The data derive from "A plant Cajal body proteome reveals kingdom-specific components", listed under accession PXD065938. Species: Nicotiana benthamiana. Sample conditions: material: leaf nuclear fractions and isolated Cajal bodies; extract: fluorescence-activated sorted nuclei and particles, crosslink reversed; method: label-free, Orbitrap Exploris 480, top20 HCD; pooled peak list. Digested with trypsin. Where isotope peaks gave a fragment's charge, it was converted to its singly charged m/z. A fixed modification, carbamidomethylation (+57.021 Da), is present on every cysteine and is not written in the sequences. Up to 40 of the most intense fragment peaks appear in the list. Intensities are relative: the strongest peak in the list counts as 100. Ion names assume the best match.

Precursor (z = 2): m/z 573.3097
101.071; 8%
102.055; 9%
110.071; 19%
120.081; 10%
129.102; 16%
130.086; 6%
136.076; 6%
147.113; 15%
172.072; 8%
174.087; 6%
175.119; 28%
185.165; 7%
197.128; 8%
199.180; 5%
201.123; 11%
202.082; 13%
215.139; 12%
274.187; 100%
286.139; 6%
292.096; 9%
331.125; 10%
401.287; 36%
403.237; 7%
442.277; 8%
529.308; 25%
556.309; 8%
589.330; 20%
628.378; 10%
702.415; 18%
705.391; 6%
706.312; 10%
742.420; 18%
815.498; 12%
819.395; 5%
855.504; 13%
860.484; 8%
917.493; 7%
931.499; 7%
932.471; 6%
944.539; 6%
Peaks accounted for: 147.11 y1, 589.33 y6, 702.42 y7, 815.50 y8, 944.54 y9, 202.08 b2, 331.13 b3, 129.10 y1-H2O, 130.09 y1-NH3, 174.09 a2, 101.07 imm Q, 102.06 imm E
Match: NSELISGQLGK
Probability: 0.99
Modified residues: none; Elemental formula: C48H84N14O18; Theoretical neutral mass: 1144.6088 Da; Share of listed intensity explained: 25%; Bond coverage: 5 of 10; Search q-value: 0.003; Measured neutral mass: 1144.605 Da